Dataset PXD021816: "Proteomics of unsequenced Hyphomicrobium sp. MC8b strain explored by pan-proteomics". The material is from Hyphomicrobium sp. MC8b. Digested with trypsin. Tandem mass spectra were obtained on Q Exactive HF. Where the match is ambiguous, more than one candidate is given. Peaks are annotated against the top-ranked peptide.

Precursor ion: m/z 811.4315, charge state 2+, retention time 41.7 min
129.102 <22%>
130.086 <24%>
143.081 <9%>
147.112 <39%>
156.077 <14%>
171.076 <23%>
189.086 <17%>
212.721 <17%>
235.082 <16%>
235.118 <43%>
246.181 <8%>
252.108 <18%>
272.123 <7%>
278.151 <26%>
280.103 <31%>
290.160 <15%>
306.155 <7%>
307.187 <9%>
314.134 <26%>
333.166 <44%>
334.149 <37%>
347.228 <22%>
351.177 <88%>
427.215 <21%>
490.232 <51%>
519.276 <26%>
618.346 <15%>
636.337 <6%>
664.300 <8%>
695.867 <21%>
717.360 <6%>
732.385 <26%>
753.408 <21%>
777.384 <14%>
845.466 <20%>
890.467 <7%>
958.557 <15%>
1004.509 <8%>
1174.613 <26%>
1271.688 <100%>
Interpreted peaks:
m/z 1271.688: y12
m/z 351.177: b3
m/z 333.166: b3-H2O
m/z 235.118: int. HP
m/z 147.112: y1
m/z 334.149: b3-NH3
m/z 314.134: int. PSE
m/z 732.385: y7
m/z 1174.613: y11
m/z 519.276: y5
m/z 130.086: y1-NH3
m/z 347.228: y3
m/z 129.102: y1-H2O
m/z 427.215: int. PSEI
m/z 695.867: y13-H2O++
m/z 845.466: y8
m/z 252.108: int. NH
m/z 958.557: y9
m/z 618.346: y6
m/z 777.384: b7
m/z 1004.509: b9
m/z 664.300: b6
m/z 246.181: y2
m/z 890.467: b8
m/z 272.123: int. VGD
m/z 636.337: y12++
Peptide candidates:
  VNHPSEILNVGDTVK (almost certain, 99%)
PTMs: none
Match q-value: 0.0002
Neutral mass: 1620.848 Da
Residues the ladder does not order: V1-H3, S5-E6, G11-D12